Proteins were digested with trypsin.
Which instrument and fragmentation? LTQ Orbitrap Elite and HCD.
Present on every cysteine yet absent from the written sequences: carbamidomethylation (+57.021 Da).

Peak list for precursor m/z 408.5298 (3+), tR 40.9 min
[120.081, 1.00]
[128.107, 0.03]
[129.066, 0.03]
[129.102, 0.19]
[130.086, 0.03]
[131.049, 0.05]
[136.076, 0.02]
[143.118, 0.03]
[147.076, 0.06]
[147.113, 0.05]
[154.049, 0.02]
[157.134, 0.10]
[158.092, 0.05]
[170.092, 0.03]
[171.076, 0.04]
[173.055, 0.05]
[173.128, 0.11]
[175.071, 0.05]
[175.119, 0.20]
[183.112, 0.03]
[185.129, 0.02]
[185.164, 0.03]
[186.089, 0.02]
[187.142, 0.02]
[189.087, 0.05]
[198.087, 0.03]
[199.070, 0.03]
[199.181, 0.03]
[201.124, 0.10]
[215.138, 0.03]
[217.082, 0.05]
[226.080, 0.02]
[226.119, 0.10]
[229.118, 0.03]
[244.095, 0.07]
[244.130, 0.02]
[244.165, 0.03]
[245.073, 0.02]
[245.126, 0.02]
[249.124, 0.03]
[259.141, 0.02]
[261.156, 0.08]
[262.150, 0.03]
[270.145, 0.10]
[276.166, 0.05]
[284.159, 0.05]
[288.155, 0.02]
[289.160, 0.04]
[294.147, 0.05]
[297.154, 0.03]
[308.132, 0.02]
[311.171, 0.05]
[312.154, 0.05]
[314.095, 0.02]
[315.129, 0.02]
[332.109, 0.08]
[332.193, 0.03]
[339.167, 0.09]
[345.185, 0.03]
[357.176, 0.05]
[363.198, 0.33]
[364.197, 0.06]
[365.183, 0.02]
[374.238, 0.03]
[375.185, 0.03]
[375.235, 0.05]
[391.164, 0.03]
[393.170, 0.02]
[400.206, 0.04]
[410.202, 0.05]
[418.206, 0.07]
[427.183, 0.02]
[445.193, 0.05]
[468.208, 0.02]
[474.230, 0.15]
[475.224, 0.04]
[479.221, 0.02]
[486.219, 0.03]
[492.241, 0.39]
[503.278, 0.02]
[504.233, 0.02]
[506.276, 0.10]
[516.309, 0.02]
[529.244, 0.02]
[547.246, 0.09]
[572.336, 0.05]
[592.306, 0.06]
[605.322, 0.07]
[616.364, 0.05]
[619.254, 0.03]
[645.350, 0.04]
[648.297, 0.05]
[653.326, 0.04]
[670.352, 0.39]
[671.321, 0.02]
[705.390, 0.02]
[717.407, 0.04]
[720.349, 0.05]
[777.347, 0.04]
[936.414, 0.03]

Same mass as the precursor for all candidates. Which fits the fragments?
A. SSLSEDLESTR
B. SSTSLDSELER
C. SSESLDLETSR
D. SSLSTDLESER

A
Totals of matched b and y ions: 12 for A, 2 for B, 9 for C and 5 for D.

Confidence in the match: 0.99
Ion assignments:
- 147.076: a2
- 158.092: y1-NH3
- 175.071: b2
- 175.119: y1
- 259.141: y2-NH3
- 270.145: b3-H2O
- 276.166: y2
- 288.155: b3
- 314.095: SED-H2O internal
- 332.109: SED internal
- 345.185: y3-H2O
- 357.176: b4-H2O
- 363.198: y3
- 375.185: b4
- 445.193: LSED internal
- 474.230: y4-H2O
- 486.219: b5-H2O
- 492.241: y4
- 504.233: b5
- 605.322: y5
- 619.254: b6
- 720.349: y6
- 936.414: y8